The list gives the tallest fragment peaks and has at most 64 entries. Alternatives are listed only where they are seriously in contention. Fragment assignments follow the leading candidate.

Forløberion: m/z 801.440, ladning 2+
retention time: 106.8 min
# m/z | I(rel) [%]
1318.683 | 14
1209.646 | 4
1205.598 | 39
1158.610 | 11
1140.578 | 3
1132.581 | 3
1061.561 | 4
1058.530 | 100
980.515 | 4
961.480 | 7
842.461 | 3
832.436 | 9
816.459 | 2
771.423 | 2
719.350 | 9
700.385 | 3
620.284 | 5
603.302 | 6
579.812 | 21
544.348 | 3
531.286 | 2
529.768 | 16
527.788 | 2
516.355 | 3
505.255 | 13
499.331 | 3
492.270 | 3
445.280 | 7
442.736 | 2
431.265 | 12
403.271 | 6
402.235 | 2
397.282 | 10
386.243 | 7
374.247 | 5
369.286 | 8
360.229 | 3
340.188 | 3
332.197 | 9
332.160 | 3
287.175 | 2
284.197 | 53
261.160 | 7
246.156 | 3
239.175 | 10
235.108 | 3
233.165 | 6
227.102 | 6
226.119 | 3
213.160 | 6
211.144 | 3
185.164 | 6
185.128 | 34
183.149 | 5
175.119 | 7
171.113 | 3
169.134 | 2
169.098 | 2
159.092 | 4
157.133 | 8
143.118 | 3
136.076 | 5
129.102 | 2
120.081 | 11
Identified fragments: 120.081 Imm-F, 143.118 int. AV-CO, 157.133 a2, 171.113 int. AV, 175.119 y1, 185.128 b2, 185.164 int. VI-CO, 213.160 int. VI, 227.102 int. PE, 233.165 int. IF-CO, 246.156 y2, 261.160 int. IF, 284.197 b3, 340.188 int. PEI, 360.229 int. VIF, 369.286 a4, 397.282 b4, 431.265 int. AVIF, 505.255 y4, 516.355 a5, 529.768 y9²⁺, 544.348 b5, 603.302 y10²⁺, 620.284 y5, 719.350 y6, 832.436 y7, 961.480 y8, 1058.530 y9, 1205.598 y10, 1318.683 y11
Best match: LAVIFPEIVDMQAR
Est. probability: 99%
Mods: none
Elemental formula: C73H120N18O20S
Monoisotopic mass: 1600.8647 Da
Backbone bonds with an ion: 11 of 13
Observed mass: 1600.865 Da

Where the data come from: Sample origin: Methylocystis hydrogenophila. Enzyme: trypsin. The spectra were recorded on Q Exactive.